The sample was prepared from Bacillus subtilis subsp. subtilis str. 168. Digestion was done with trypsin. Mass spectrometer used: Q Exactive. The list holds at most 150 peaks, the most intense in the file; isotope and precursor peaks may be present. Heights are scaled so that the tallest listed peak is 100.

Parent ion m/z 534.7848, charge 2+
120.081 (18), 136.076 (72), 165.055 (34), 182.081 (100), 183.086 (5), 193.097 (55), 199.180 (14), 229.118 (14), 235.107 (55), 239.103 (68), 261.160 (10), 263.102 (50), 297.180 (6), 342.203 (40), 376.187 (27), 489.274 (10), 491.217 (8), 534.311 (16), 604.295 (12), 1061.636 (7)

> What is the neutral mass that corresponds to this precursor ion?
With 1.00728 as the proton mass, (m/z − 1.00728) × 2 = 1067.555 Da.

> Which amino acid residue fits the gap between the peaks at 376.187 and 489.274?
Here the gap is 113.087, a match for leucine or isoleucine (L/I) with its residue mass of 113.084.

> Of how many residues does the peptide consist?
It has 9 residues.

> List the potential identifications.
DFLIDLIGY (very high, 99%)

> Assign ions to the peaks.
ion	m/z
y1	182.08
y2	239.10
b2	263.10
b3	376.19
b4	489.27
b5	604.30
a2	235.11
internal ID	229.12
internal FL	261.16
internal LID	342.20
imm. F	120.08
imm. Y	136.08
y1 iso1	183.09

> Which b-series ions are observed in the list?
b2, b3, b4 and b5.

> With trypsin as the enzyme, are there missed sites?
None present.

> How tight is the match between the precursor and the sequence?
Expected m/z 534.7842; deviation +1.1 ppm.